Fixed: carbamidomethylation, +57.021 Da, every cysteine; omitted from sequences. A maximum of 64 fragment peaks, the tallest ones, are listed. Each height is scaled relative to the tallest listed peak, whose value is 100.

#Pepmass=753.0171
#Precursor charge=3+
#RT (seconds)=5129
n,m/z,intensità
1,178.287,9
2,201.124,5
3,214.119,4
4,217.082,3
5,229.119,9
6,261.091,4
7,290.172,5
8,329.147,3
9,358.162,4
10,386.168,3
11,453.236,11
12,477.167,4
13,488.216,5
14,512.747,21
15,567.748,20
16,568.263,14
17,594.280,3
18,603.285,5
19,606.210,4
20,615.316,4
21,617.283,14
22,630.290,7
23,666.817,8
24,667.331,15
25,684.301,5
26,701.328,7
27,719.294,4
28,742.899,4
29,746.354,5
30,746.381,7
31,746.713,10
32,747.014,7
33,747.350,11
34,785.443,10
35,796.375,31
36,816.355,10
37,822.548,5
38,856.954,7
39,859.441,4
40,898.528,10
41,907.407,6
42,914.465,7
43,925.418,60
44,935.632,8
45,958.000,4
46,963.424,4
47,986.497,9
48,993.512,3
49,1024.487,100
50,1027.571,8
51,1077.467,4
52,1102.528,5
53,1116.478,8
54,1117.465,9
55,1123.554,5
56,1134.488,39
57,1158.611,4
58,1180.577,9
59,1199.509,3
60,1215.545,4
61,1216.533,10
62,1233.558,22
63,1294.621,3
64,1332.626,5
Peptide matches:
1. VNDGPFADFNGVVEEVDYE(+14.02)K (probable, 90%)
Mods: methylation on E19
Calculated monoisotopic mass: 2256.0223 Da
Intensity explained: 70%
Cleavages seen: 16 of 19
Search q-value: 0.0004
Protein match: Transcription termination/antitermination protein NusG (nusG, P0AFG1)
Measured neutral mass: 2256.029 Da
Residues whose order the peaks leave open: V1-N2, P5-F6, E19-K20
Interpreted peaks: y2+ 290.172; y3+ 453.236; y4+ 568.263; y5+ 667.331; y6+ 796.375; y7+ 925.418; y8+ 1024.487; y8++ 512.747; y9+ 1123.554; y10+ 1180.577; y11+ 1294.621; b2+ 214.119; b3+ 329.147; b4+ 386.168; b6+ 630.290; b7+ 701.328; b8+ 816.355; b9+ 963.424; b10+ 1077.467; b11+ 1134.488; b12+ 1233.558; b13+ 1332.626; y7-H2O+ 907.407; b7-NH3+ 684.301; b11-H2O+ 1116.478; b11-NH3+ 1117.465; b12-H2O+ 1215.545; b12-NH3+ 1216.533; prec-H2O+++ 747.014; int(VE-CO) 201.124; int(VE) 229.119; int(VEE) 358.162; prec-H2O+++ 13C 747.350

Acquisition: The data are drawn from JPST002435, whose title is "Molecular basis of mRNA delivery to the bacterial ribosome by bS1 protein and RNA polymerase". Taxon: Escherichia coli. Recorded for this sample: fraction: peptide SEC fraction 8. Digest: trypsin. Tandem mass spectra were obtained on Orbitrap Fusion Lumos by means of HCD fragmentation.